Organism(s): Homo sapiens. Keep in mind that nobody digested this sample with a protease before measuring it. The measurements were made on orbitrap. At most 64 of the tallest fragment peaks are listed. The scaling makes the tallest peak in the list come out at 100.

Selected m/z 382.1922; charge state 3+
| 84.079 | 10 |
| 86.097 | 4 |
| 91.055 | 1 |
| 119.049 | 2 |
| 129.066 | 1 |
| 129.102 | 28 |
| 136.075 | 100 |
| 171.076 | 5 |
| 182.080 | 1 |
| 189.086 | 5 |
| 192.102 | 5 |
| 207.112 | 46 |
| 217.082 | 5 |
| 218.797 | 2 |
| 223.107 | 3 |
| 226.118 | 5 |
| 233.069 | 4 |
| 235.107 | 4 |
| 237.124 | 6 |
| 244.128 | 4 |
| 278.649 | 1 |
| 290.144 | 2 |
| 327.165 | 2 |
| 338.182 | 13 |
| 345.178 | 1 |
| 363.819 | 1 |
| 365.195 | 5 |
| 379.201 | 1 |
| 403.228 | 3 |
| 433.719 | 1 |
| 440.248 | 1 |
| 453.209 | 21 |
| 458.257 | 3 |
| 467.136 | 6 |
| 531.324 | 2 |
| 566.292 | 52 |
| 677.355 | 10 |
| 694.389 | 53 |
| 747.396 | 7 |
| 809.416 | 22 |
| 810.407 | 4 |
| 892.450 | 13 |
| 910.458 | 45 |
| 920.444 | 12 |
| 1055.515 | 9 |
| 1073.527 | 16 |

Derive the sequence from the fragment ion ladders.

The precursor ion at m/z 382.1922 carries charge 3+, so its neutral mass is 1143.555 Da.

y ladder, starting at 19.018 for water plus a proton, read from the C-terminus:
y1 182.080: +163.062 = Y
y2 338.182: +156.102 = R
y3 453.209: +115.027 = D
y4 566.292: +113.083 = L/I
y5 694.389: +128.097 = K
y6 809.416: +115.027 = D
y7 910.458: +101.042 = T
y8 1073.527: +163.069 = Y
Subtract the last y ion from the whole peptide (MH+): 71.04 = A

AYTDKIDRY, calculated mass 1143.556 Da, is the peptide that was matched. The ladders do not distinguish L from I.

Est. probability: 0.99
Annotation:
- immonium K-NH3, 84.079
- immonium L/I, 86.097
- immonium Y, 136.075
- y1, 182.080
- internal TD-CO, 189.086
- a2, 207.112
- internal TD, 217.082
- b2, 235.107
- internal DK, 244.128
- b5++, 290.144
- internal TDK-H2O, 327.165
- y2, 338.182
- internal TDK, 345.178
- y3, 453.209
- internal TDKI, 458.257
- y4, 566.292
- y5-NH3, 677.355
- y5, 694.389
- y6, 809.416
- y7-H2O, 892.450
- y7, 910.458
- y8-H2O, 1055.515
- y8, 1073.527